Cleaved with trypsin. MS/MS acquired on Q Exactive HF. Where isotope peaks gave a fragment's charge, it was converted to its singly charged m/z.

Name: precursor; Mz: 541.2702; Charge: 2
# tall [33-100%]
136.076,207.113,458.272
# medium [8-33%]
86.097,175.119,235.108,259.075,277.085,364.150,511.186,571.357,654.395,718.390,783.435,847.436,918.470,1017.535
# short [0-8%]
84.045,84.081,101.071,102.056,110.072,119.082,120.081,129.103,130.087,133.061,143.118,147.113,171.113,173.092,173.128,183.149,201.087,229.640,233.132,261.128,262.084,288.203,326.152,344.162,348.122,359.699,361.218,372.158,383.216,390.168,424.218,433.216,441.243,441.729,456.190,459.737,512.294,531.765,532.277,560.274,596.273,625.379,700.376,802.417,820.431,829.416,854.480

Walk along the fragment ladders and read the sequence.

With m/z 541.2702 and charge 2+, the precursor has a neutral mass of 1080.526 Da.

y-ion series, C-terminus onward, starting at 19.018 (water plus a proton):
y1 175.119: +156.101 = R
y? 361.218: +186.099 = maybe W, or S + V; order not shown
y? 458.272: +97.054 = P
y? 571.357: +113.085 = L/I
y? 718.390: +147.033 = M(+15.99)
y? 847.436: +129.046 = E
y? 918.470: +71.034 = A
Spacing between the final y ion and MH+: 163.06 = Y

b ladder, starting at 1.007 for a proton, read from the N-terminus:
b2 235.108: +234.101 = maybe A + Y, or F + S, or H + P; order not shown
b3 364.150: +129.042 = E
b4 511.186: +147.036 = M(+15.99)

Reading, N- to C-terminus: YAEM[+15.9949]LP(186.099 Da)R (unresolved stretches are given as masses). I and L are not distinguished.

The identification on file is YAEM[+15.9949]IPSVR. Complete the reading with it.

186.099 = SV (calculated 186.100)
Calculated mass 1080.527 Da; observed 1080.526 Da.

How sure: 99%
Peak annotations:
84.045,imm E-H2O
86.097,imm L/I
102.056,imm E
136.076,imm Y
173.092,int AE-CO
175.119,y1+
201.087,int AE
207.113,a2+
229.640,y4++
233.132,int M[+15.9949]I-CO
235.108,b2+
259.075,int EM[+15.9949]-H2O
261.128,int M[+15.9949]I
277.085,int EM[+15.9949]
348.122,int AEM[+15.9949]
359.699,y6++
361.218,y3+
364.150,b3+
372.158,int EM[+15.9949]I-H2O
390.168,int EM[+15.9949]I
424.218,y7++
441.243,y4-NH3+
458.272,y4+
459.737,y8++
511.186,b4+
560.274,b5-CH4SO+
571.357,y5+
654.395,y6-CH4SO+
700.376,y6-H2O+
718.390,y6+
783.435,y7-CH4SO+
829.416,y7-H2O+
847.436,y7+
918.470,y8+